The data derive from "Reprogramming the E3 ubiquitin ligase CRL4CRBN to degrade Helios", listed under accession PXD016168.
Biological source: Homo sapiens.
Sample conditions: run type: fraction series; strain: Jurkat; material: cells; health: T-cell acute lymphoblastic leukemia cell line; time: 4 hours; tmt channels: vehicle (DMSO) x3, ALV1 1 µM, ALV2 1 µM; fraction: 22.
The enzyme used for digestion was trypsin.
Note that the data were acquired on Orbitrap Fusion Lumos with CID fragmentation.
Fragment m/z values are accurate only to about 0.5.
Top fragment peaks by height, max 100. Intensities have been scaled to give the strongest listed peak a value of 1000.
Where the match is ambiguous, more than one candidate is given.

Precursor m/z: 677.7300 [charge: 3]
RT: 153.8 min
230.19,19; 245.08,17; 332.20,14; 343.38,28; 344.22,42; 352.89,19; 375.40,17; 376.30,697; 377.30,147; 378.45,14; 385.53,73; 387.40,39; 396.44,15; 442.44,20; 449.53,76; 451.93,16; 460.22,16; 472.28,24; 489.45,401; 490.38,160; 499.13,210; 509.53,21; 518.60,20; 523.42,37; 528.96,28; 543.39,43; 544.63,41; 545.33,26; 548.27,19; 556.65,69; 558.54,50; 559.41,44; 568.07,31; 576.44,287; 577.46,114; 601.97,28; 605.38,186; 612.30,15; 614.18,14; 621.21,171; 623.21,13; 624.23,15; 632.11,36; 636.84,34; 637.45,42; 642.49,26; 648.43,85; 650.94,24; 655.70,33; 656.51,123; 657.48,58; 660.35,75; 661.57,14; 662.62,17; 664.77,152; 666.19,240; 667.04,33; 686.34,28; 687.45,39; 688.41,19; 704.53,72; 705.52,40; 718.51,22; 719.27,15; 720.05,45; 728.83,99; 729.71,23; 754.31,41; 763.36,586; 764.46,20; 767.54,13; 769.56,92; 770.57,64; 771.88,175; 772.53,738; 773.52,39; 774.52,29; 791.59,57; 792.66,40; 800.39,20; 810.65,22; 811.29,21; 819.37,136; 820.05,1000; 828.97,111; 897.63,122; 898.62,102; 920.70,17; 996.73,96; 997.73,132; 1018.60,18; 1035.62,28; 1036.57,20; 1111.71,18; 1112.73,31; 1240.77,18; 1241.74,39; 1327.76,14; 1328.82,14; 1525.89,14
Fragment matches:
376.30	y1
763.36	b12-18^2+
489.45	y2
576.44	y3
499.13	b7^2+
771.88	b12^2+
621.21	b9^2+
490.38	y2 M+1
664.77	b10^2+
377.30	y1 M+1
819.37	b13-18^2+
656.51	b4
897.63	b6
577.46	y3 M+1
728.83	b11^2+
996.73	b7
769.56	b5
704.53	y4
657.48	b4 M+1
791.59	y5
558.54	y3-18
543.39	b3
705.52	y4 M+1
687.45	y4-17
632.11	y9^2+
568.07	y8^2+
1035.62	y7
1036.57	y7 M+1
688.41	y4-17 M+1
1111.71	b8
1240.77	b9
1327.76	b10
Proposed sequence: (tmt)-AEILLQVDESQSIK(tmt) (confidence 99%)
Modified residues: a TMT 6/10/11-plex tag on the N-terminus and a TMT 6/10/11-plex tag on K14 | Elemental formula: C84[13C]8H157N19[15N]2O29 | Theoretical neutral mass: 2030.1665 Da | Precursor error: +0.8 ppm | Matched intensity: 50% | Bonds covered: 11 of 13 | Source protein: G kinase-anchoring protein 1 (GKAP1, Q5VSY0) | Location: 306-319 | Species: Homo sapiens | Precursor neutral mass: 2030.168 Da | Residues whose order the peaks leave open: A1-I3